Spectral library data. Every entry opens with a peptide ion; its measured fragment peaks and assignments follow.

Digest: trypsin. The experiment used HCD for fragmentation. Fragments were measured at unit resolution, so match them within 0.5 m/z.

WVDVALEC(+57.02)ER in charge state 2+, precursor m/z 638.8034
mass:120.08 y:5
mass:129.05 y:6
mass:130.07 y:10
mass:132.11 y:7
mass:159.06 y:34
mass:170.03 y:8
mass:175.13 y:11 annotation:y(1)
mass:186.13 y:17
mass:187.14 y:17
mass:196.05 y:4
mass:213.13 y:10
mass:214.51 y:4
mass:215.04 y:7
mass:241.11 y:40
mass:242.26 y:5
mass:258.12 y:36 annotation:a(2)
mass:259.22 y:5
mass:269.11 y:12 annotation:b(2)-17
mass:286.19 y:11 annotation:b(2)
mass:287.13 y:5
mass:338.05 y:4
mass:366.14 y:10
mass:384.13 y:7 annotation:b(3)-17
mass:385.12 y:7
mass:401.15 y:15 annotation:b(3)
mass:447.13 y:6 annotation:y(3)-17
mass:464.18 y:12 annotation:y(3)
mass:576.17 y:5 annotation:y(4)-17
mass:593.14 y:18 annotation:y(4)
mass:706.24 y:22 annotation:y(5)
mass:707.27 y:5 annotation:y(5) isotope
mass:777.30 y:51 annotation:y(6)
mass:778.39 y:5 annotation:y(6) isotope
mass:876.39 y:32 annotation:y(7)
mass:877.36 y:11 annotation:y(7) isotope
mass:991.49 y:100 annotation:y(8)
mass:992.44 y:34 annotation:y(8) isotope
mass:993.09 y:4
mass:1090.53 y:7 annotation:y(9)
mass:1091.50 y:4 annotation:y(9) isotope
Conf.: very strong, 99%

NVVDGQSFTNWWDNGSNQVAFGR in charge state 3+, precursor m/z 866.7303
mass:159.05 y:75 annotation:W immonium
mass:186.08 y:100 annotation:a(2)
mass:187.02 y:20
mass:200.14 y:17
mass:214.10 y:47 annotation:b(2)
mass:215.05 y:18
mass:219.08 y:18
mass:226.19 y:35
mass:227.19 y:22
mass:232.07 y:33 annotation:y(2)
mass:247.08 y:22
mass:285.10 y:17 annotation:a(3)
mass:313.17 y:19 annotation:b(3)
mass:379.22 y:28 annotation:y(3)
mass:428.10 y:32 annotation:b(4)
mass:450.21 y:95 annotation:y(4)
mass:458.25 y:16
mass:472.16 y:24
mass:535.24 y:18
mass:549.31 y:18 annotation:y(5)
mass:587.29 y:20
mass:677.30 y:31 annotation:y(6)
mass:697.22 y:21
mass:791.58 y:17
mass:875.92 y:18
mass:878.56 y:22 annotation:y(8)
mass:935.41 y:42 annotation:y(9)
mass:936.16 y:41
mass:1032.50 y:17 annotation:y(10)-17
mass:1049.42 y:43 annotation:y(10)
mass:1050.50 y:34 annotation:y(10) isotope
mass:1146.43 y:16 annotation:y(11)-18
mass:1147.54 y:31
mass:1149.43 y:16
mass:1164.45 y:82 annotation:y(11)
mass:1165.58 y:34 annotation:y(11) isotope
mass:1183.10 y:18
mass:1333.62 y:26
mass:1350.56 y:28 annotation:y(12)
mass:1351.64 y:24 annotation:y(12) isotope
Conf.: very strong, 99%